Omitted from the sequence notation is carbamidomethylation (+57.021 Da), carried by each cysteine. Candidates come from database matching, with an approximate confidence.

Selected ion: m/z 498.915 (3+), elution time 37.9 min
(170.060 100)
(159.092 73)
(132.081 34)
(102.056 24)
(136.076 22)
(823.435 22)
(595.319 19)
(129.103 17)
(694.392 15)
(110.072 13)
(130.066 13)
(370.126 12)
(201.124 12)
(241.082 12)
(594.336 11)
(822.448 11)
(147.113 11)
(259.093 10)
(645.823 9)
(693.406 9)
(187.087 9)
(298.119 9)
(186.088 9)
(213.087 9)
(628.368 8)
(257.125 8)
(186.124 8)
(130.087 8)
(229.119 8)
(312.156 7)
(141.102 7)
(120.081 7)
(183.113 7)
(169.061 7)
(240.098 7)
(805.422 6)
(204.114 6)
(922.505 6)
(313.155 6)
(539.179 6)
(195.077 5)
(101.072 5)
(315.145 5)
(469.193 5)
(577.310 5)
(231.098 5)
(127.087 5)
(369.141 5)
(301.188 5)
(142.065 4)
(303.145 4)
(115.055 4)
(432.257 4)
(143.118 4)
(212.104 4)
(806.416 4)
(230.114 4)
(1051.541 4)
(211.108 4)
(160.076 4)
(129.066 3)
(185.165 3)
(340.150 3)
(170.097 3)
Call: WQEEVEVYRQ(deam)K
Assignment confidence: highly likely
Alternative assignments: -
Mods: deamidation on Q10
Elemental formula: C67H99N17O22
Theoretical neutral mass: 1493.7151 Da
Share of listed intensity explained: 40%
Protein match: Apolipoprotein A-I (APOA1, A0A9L0RR06)
Measured neutral mass: 1493.723 Da
Explained peaks:
147.113 → y1
432.257 → y3
595.319 → y4
694.392 → y5
823.435 → y6
922.505 → y7
1051.541 → y8
315.145 → b2
129.103 → y1-H2O
130.087 → y1-NH3
130.066 → y2-NH3(2+)
577.310 → y4-H2O
805.422 → y6-H2O
806.416 → y6-NH3
645.823 → y10-H2O(2+)
298.119 → b2-NH3
101.072 → Q immonium
102.056 → E immonium
136.076 → Y immonium
159.092 → W immonium

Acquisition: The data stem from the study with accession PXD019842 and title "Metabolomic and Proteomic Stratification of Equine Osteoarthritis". Species sampled: Equus caballus. Recorded for this sample: material: synovial fluid; extract: ProteoMiner depleted. Digestion of the proteins employed trypsin. Mass spectrometer: Q Exactive.